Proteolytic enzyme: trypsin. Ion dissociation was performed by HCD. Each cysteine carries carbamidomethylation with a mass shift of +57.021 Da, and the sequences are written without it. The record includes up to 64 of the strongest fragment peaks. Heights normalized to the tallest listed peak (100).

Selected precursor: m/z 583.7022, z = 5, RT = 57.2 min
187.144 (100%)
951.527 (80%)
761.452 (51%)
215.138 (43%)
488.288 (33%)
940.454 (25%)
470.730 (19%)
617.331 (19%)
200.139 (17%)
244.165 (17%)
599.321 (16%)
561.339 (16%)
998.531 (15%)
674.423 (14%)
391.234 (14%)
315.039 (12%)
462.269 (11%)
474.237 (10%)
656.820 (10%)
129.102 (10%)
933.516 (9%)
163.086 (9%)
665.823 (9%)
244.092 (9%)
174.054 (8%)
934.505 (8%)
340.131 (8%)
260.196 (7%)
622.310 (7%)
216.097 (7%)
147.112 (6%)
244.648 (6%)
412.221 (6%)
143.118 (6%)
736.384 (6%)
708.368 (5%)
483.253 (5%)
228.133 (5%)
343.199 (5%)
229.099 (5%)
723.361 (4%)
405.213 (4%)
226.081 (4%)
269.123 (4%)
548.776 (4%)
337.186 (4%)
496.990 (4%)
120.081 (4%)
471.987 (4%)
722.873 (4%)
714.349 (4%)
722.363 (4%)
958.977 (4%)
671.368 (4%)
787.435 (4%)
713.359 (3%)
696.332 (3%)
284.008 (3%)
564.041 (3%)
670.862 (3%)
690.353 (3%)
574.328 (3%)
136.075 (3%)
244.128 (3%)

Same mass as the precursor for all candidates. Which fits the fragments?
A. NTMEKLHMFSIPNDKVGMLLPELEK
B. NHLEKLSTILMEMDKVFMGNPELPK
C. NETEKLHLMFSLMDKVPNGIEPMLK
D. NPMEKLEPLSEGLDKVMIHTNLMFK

The peptide is NETEKLHLMFSLMDKVPNGIEPMLK (C). Per candidate, the matched b and y ions number 2 for A, 2 for B, 17 for C and 3 for D.

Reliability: 0.99
Explained peaks: 147.112 is y1, 260.196 is y2, 391.234 is y3, 488.288 is y4, 244.648 is y4^2, 617.331 is y5, 787.435 is y7, 998.531 is y9, 670.862 is y12^2, 736.384 is y13^2, 244.092 is b2, 483.253 is b8^2, 548.776 is b9^2, 622.310 is b10^2, 665.823 is b11^2, 722.363 is b12^2, 958.977 is b16^2, 129.102 is y1-H2O, 599.321 is y5-H2O, 226.081 is b2-H2O, 656.820 is b11-H2O^2, 713.359 is b12-H2O^2, 216.097 is a2, 269.123 is internal-PNG, 343.199 is internal-DKV, 474.237 is internal-MDKV, 120.081 is Imm-F, 671.368 is y12^2 iso1